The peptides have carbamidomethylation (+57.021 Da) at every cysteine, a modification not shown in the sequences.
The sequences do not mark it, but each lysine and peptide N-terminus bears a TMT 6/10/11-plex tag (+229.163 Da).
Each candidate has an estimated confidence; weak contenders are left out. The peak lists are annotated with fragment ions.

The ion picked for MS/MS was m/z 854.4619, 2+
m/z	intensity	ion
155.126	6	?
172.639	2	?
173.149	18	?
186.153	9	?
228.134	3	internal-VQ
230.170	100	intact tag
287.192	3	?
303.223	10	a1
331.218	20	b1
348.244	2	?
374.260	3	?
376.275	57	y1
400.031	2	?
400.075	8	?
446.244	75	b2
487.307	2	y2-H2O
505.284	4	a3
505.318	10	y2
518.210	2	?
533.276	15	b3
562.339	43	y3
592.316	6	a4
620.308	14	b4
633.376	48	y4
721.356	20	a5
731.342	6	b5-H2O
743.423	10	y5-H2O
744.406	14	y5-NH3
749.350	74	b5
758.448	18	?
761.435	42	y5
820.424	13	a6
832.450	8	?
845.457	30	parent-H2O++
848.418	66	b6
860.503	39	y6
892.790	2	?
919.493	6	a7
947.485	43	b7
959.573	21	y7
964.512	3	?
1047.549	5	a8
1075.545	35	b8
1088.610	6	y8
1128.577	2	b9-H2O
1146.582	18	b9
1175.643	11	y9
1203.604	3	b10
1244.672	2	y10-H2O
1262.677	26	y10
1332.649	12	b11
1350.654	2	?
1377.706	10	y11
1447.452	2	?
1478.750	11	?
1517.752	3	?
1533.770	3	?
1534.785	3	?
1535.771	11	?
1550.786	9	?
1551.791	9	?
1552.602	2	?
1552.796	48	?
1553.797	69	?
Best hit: TDSSEVVQAGEK (prob. 99%)
Elemental formula: C66[13C]8H124N16[15N]2O27
Theoretical neutral mass: 1706.9092 Da
Precursor mass error: +0.0 ppm
Explained intensity: 78%
Species: Rattus norvegicus

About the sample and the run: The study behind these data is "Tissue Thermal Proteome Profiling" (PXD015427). Organism of origin: Rattus norvegicus. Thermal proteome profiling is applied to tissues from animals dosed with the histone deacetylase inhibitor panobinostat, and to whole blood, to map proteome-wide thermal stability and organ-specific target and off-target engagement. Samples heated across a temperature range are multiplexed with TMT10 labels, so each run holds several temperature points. Proteins were cut into peptides with trypsin. The measurements used Q Exactive as the mass spectrometer and HCD for fragmentation.